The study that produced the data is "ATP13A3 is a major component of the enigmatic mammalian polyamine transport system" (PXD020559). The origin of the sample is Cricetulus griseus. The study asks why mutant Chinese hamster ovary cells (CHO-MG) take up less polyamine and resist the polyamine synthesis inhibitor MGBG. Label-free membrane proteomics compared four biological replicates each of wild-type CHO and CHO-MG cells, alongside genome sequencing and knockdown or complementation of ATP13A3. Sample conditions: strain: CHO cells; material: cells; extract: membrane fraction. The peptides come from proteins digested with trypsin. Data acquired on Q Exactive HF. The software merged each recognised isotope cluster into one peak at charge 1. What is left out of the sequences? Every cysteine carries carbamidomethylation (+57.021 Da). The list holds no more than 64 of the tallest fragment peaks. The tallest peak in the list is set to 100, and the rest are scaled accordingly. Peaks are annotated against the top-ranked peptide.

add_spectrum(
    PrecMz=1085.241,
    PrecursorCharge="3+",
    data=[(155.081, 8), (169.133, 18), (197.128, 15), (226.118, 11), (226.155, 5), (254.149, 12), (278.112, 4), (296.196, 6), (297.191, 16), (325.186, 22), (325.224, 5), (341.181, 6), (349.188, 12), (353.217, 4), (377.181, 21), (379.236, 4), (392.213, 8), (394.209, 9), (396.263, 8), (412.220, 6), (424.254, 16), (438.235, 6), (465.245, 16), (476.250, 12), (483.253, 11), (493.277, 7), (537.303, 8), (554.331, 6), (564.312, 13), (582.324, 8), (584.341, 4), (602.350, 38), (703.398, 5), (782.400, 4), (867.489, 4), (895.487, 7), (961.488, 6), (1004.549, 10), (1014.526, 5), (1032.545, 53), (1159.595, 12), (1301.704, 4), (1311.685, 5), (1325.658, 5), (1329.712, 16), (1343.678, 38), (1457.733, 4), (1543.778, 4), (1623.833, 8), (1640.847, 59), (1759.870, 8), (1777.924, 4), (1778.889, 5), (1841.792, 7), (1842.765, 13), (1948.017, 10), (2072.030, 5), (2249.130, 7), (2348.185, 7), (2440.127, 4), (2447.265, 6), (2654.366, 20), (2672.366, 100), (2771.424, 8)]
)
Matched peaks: {"392.213": "y4", "602.350": "y6 +PL", "703.398": "y7 +T", "961.488": "y10 +GNS", "1159.595": "y12 +PT", "1343.678": "y14 +PS", "1543.778": "y16 +SL", "1640.847": "y17 +P", "1777.924": "y18 +H", "1948.017": "y20 +GL", "2249.130": "y23 +TAE", "2348.185": "y24 +V", "2447.265": "y25 +V", "2672.366": "y28 +PGA", "2771.424": "y29 +V", "1032.545": "y33^3", "483.253": "b6", "582.324": "b7 +V", "1004.549": "b22^2", "584.341": "y6-18", "1325.658": "y14-18", "1623.833": "y17-17", "1759.870": "y18-18", "2654.366": "y28-18", "465.245": "b6-18", "564.312": "b7-18", "554.331": "a7", "155.081": "int(GP)", "169.133": "int(PV-28)", "197.128": "int(PV)", "226.118": "int(AGP)", "254.149": "int(GPV)", "296.196": "int(PVV)", "325.186": "int(AGPV)", "353.217": "int(GPVV)", "424.254": "int(PGAVV)"}
Top candidate: ASAGPVVPGAVVTAEGLHPSLPSPTGNSTPLGTSK
How sure: 90%
Modifications: none
Chemical formula: C142H233N39O48
Theoretical neutral mass: 3252.6990 Da
Intensity explained: 73%
Bond coverage: 17 of 34